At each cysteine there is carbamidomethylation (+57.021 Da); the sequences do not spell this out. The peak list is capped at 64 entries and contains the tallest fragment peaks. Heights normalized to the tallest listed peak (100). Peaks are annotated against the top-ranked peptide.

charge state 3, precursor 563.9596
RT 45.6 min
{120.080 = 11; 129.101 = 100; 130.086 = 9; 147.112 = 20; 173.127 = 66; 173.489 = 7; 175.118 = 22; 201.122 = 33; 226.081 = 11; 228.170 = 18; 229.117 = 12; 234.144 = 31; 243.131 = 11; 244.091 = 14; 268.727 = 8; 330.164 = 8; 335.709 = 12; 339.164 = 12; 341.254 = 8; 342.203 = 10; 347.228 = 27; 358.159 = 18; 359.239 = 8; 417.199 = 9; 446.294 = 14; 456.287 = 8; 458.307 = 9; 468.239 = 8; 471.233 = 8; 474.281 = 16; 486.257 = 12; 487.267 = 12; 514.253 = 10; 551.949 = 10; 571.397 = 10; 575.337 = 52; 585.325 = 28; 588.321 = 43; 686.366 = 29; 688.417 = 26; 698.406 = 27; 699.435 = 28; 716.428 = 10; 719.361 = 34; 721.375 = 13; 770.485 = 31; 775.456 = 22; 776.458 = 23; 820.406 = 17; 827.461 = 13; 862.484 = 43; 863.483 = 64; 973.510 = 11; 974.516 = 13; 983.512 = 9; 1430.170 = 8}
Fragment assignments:
173.127	a(2)
175.118	y(1)
201.122	b(2)
474.281	y(3)
486.257	b(9)++
588.321	y(4)
686.366	b(6)
719.361	y(5)
820.406	y(6)
Candidate: SLLKEDPSTMNWLR
Conf.: 0.99
PTMs: none
Molecular formula: C74H120N20O23S
Monoisotopic mass: 1688.8556 Da
Intensity explained: 24%
Bond coverage: 7 of 13
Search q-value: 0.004
Protein's organism: Caenorhabditis elegans
Precursor neutral mass: 1688.857 Da
Order not shown by the fragments: S1-L2, L3-D6, P7-S8, W12-L13

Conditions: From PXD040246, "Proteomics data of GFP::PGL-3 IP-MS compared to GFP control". Species: Caenorhabditis elegans. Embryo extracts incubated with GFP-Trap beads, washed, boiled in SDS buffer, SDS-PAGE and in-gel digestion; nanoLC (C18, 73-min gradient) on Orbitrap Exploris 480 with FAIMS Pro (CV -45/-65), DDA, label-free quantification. Recorded for this sample: material: embryos; treatment: heat stress (26 °C); extract: GFP-Trap immunoprecipitation. The enzyme used for digestion was trypsin. Fragment spectra were generated by HCD and measured on Orbitrap Exploris 480.